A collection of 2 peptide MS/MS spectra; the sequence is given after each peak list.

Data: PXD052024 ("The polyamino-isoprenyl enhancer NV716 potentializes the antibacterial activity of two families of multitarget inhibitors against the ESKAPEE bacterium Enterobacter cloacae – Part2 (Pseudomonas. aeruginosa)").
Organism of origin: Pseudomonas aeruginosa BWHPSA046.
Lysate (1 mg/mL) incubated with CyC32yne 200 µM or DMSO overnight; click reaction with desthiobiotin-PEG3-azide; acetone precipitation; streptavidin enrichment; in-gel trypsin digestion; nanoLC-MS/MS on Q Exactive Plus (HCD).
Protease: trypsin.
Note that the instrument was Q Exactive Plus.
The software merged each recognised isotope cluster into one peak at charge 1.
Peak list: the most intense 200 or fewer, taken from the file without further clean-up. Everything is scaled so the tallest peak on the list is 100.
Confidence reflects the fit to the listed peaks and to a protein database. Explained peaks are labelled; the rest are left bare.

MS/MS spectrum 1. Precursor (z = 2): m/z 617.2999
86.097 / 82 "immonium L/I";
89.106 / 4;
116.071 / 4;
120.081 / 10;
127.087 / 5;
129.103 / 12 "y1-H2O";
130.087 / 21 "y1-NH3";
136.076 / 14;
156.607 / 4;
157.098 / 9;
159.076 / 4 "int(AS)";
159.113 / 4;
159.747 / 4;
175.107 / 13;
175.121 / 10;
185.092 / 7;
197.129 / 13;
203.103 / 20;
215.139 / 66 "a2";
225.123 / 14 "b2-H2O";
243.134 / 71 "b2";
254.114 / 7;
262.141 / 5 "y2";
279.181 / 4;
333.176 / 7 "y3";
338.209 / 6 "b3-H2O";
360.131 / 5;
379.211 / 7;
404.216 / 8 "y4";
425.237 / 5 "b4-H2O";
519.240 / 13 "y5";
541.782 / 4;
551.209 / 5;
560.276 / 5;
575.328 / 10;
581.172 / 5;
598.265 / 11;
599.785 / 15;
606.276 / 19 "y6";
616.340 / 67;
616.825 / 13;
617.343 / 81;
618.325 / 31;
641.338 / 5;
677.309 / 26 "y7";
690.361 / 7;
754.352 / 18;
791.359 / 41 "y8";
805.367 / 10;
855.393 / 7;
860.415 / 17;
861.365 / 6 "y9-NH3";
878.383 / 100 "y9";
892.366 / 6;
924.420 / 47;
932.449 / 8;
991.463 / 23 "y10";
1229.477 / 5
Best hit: ELISNASDAADK
Reliability: 99%
Backbone bonds with an ion: 9 of 11
From protein: Chaperone protein HtpG (htpG, Q9I3C5)
Measured neutral mass: 1232.585 Da
Residues whose order the peaks leave open: E1-L2, D11-K12

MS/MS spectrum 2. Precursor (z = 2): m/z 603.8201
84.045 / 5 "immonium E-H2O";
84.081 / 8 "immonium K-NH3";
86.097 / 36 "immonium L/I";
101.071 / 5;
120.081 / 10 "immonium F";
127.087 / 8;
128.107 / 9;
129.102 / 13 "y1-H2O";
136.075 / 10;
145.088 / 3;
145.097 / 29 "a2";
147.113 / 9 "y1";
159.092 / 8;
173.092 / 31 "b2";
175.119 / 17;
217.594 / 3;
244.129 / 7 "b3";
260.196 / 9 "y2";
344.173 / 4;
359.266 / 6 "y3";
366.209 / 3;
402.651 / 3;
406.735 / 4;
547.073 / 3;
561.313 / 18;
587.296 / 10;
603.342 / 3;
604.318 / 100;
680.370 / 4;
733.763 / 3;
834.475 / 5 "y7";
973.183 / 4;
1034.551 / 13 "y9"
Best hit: TAAENDFVVLK
Reliability: 90%
Backbone bonds with an ion: 6 of 10
Measured neutral mass: 1205.626 Da
Residues whose order the peaks leave open: T1-A2, N5-V8